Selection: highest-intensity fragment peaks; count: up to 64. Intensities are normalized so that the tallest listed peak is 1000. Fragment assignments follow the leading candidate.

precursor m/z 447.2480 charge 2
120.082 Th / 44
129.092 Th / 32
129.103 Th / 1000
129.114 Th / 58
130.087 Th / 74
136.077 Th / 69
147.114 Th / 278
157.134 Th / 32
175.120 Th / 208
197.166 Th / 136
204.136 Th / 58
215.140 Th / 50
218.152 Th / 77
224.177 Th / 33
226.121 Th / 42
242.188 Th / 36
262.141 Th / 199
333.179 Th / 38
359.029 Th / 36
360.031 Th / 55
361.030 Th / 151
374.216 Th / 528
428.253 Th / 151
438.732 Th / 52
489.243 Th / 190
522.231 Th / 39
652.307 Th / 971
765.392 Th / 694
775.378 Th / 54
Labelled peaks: immonium R 129.114, immonium Y 136.077, y1+ 175.120, b2-H2O+ 224.177, b2+ 242.188, y3+ 374.216, parent-NH3++ 438.732, y4+ 489.243, y5+ 652.307, y6+ 765.392
Putative IDs:
* KLYDAQR (0.99)
Error: +5.3 ppm
Matched intensity: 53%
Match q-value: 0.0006
Protein: Glutathione S-transferase U19 (GSTU19, Q9ZRW8)
Protein's organism: Arabidopsis thaliana
Measured neutral mass: 892.481 Da

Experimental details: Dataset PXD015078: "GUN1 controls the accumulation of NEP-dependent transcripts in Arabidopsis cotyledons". The material is from Arabidopsis thaliana. Conditions of this sample: strain: Col-0; genotype: wild type; material: seedlings (cotyledons); treatment: lincomycin; time: 6 days after sowing; extract: soluble protein fraction. Digest: trypsin. Spectrometer: Q Exactive.